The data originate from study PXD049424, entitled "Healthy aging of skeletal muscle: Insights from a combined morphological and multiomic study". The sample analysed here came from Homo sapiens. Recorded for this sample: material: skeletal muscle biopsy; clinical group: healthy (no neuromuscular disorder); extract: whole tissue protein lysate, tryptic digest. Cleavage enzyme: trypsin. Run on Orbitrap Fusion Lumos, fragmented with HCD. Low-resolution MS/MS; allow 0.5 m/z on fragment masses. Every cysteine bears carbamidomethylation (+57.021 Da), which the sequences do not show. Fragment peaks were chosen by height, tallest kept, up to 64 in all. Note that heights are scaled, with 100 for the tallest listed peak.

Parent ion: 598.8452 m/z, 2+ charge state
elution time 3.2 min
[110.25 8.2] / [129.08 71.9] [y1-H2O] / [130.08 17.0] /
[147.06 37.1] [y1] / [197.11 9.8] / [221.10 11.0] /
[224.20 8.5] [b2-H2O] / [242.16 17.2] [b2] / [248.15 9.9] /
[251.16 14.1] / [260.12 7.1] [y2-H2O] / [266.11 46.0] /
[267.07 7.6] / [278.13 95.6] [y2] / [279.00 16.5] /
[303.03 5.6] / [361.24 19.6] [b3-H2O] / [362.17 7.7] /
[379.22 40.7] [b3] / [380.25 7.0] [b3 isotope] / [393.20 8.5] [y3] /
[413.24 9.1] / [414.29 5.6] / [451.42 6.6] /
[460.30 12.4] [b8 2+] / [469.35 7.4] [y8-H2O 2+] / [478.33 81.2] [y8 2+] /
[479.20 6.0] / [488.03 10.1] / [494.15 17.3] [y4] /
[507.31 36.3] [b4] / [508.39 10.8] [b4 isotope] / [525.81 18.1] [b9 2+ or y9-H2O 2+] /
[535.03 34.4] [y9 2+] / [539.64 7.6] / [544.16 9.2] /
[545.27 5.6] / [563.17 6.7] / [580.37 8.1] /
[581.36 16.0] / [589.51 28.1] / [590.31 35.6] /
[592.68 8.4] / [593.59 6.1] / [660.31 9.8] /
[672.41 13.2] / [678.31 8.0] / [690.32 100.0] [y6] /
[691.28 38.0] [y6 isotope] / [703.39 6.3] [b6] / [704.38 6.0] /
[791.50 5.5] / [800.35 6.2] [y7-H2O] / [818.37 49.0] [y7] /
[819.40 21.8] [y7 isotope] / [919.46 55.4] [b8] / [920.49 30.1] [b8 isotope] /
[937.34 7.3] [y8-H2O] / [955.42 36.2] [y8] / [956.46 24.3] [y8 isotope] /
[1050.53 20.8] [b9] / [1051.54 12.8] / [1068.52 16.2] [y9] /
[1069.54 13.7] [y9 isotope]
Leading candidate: KLHKPVTDMK
Conf.: 99%
Mods: none
Chemical formula: C53H93N15O14S
Calculated monoisotopic mass: 1195.6747 Da
Intensity explained: 72%
From protein: Nebulin (NEB, P20929)
Protein positions: 7539-7548
Neutral mass: 1195.676 Da